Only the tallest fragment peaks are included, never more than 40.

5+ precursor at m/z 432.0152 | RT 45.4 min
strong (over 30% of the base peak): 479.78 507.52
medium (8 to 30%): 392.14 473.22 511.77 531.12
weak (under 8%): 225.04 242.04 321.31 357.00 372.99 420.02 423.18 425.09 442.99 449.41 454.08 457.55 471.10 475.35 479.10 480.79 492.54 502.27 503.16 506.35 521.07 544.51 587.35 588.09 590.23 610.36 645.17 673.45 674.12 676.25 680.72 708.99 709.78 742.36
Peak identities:
* 531.12 = y7++
* 587.35 = y8++
* 392.14 = y8+++
* 673.45 = y10++
* 708.99 = y11++
* 473.22 = y11+++
* 242.04 = b2
* 502.27 = y3-H2O
Leading candidate: LQFHDVAGDIFHQQC(+57.02)K(+57.02)R (weak) or LQFHDVAGDIFH(+57.02)QQC(+57.02)KR (very weak)
Too few site-determining ions to place the modification firmly.
Precursor neutral mass: 2155.040 Da

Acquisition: Species of origin: Homo sapiens. Experimental condition: genotype: G6PD site-specific acetyl-lysine K432; extract: in-gel trypsin digest of G6PD band. The proteins underwent trypsin digestion. Data were collected with CID fragmentation on LTQ Orbitrap. The fragment scans are low resolution (about ±0.5 m/z).